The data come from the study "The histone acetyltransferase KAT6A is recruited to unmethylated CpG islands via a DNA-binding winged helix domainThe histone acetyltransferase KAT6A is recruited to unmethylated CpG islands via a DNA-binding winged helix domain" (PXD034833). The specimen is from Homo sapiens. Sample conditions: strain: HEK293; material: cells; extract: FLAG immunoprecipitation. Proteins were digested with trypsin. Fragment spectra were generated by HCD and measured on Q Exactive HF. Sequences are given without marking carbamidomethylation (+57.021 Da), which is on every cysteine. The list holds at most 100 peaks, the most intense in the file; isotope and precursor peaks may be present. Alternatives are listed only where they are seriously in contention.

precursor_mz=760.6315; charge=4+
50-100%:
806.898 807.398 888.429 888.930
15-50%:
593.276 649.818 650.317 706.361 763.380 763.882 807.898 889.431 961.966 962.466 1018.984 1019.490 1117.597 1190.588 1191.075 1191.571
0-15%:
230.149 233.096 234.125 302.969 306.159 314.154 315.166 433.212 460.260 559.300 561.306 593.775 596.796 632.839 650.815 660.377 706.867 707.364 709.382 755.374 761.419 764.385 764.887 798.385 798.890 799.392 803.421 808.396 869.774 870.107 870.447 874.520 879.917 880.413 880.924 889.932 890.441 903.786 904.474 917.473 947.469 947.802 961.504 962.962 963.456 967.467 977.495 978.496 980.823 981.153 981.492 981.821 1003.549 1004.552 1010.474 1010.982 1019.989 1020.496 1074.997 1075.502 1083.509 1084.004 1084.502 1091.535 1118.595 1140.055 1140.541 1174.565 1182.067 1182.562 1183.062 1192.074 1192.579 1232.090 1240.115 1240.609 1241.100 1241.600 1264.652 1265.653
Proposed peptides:
1. VTMTKVTLENFYSNLIAQHEEREMR, firm, 99%
Precursor mass error: +0.5 ppm
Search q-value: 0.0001
From protein: Serine/threonine-protein kinase 38 (STK38, Q15208)
Position in protein: 20-44
Protein's organism: Homo sapiens
Observed mass: 3038.497 Da
Order not fixed by the main ion series: T2-T4, A17-E23, M24-R25
Annotation: y13(2+) (806.898), y13(2+) isotope (807.398), y14(2+) (888.429), y14(2+) isotope (888.930), y13(2+) 2nd isotope (807.898), y10(2+) (649.818), y12(2+) (763.380), y14(2+) 2nd isotope (889.431), y10(2+) isotope (650.317), y16(2+) isotope (1019.490), y12(2+) isotope (763.882), y9(2+) (593.276), y15(2+) isotope (962.466), y11(2+) (706.361), y16(2+) (1018.984), y15(2+) (961.966), y19(2+) (1190.588), b10 (1117.597), y2 (306.159), y20(2+) isotope (1240.609), y13-NH3(2+) (798.385), y13(2+) 3rd isotope (808.396), y17(2+) (1083.509), y12(2+) 2nd isotope (764.385), y14(2+) 3rd isotope (889.932), y14-NH3(2+) isotope (880.413), y17(2+) isotope (1084.004), y15(2+) 2nd isotope (962.962), b9 (1003.549), y9(2+) isotope (593.775), b10 isotope (1118.595), y10(2+) 2nd isotope (650.815), y14-NH3(2+) (879.917), y16(2+) 2nd isotope (1019.989), y17(2+) 2nd isotope (1084.502), y24(3+) isotope (981.153), y13-NH3(2+) isotope (798.890), y20(2+) (1240.115), y20(2+) 2nd isotope (1241.100), y11(2+) isotope (706.867), b11 (1264.652), y24(3+) 2nd isotope (981.492), b5 (561.306), y18(2+) (1140.055), y19-NH3(2+) (1182.067), TK internal (230.149), y21(3+) isotope (870.107), y19-NH3(2+) isotope (1182.562), b11 isotope (1265.653), b11(2+) (632.839), b3-H2O (314.154), y11(2+) 2nd isotope (707.364), b6 (660.377), y24(3+) 3rd isotope (981.821), y17-NH3(2+) (1074.997), y20(2+) 3rd isotope (1241.600), y24(3+) (980.823), b9 isotope (1004.552), y16(2+) 3rd isotope (1020.496), b4 (433.212), y21(3+) (869.774), y21(3+) 2nd isotope (870.447), y17-NH3(2+) isotope (1075.502), MTKV internal (460.260), b10(2+) (559.300), y12(2+) 3rd isotope (764.887), y16-NH3(2+) isotope (1010.982), y19-NH3(2+) 2nd isotope (1183.062), y13-NH3(2+) 2nd isotope (799.392), TM internal (233.096), y15(2+) 3rd isotope (963.456), y16-NH3(2+) (1010.474), SNL internal (315.166)